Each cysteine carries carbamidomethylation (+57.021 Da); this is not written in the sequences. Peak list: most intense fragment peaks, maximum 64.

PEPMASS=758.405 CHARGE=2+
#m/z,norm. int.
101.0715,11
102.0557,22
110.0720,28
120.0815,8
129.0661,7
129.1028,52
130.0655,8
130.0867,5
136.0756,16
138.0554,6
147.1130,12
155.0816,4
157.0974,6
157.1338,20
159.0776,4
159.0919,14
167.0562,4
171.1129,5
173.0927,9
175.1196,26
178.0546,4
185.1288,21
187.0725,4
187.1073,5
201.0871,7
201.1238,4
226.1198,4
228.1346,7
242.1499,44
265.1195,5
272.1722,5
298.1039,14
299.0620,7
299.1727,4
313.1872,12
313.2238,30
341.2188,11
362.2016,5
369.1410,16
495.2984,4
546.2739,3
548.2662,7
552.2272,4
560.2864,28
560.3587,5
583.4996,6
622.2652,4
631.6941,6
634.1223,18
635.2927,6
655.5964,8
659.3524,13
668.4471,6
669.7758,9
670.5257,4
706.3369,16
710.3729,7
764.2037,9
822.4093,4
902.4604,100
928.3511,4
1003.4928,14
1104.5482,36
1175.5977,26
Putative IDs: {"ALGVATTPVASGETNK": 0.99}
Chemical formula: C64H110N18O24; Calculated monoisotopic mass: 1514.7940 Da; Share of listed intensity explained: 53%; Bonds covered: 11 of 15; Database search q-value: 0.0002; Measured neutral mass: 1514.795 Da; Stretches of unproven order: A1-L2, P8-V9, G12-E13, T14-N15
Fragment ions: 902.46 = y9, 129.10 = y1-H2O, 242.15 = b3, 1104.55 = y11, 313.22 = a4, 1175.60 = y12, 102.06 = imm(E), 185.13 = b2, 157.13 = a2, 706.34 = y7, 1003.49 = y10, 147.11 = y1, 341.22 = b4, 228.13 = int GVA, 548.27 = y5, 635.29 = y6, 362.20 = y3, 130.09 = y1-NH3, 495.30 = b6-H2O

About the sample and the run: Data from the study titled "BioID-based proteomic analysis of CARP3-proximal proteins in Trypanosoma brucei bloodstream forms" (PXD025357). The sample analysed here came from Trypanosoma brucei. The sample: material: cells; time: bloodstream form. The peptides come from proteins digested with trypsin. Instrument | Q Exactive. Note that fragments of known charge are reported as if singly charged.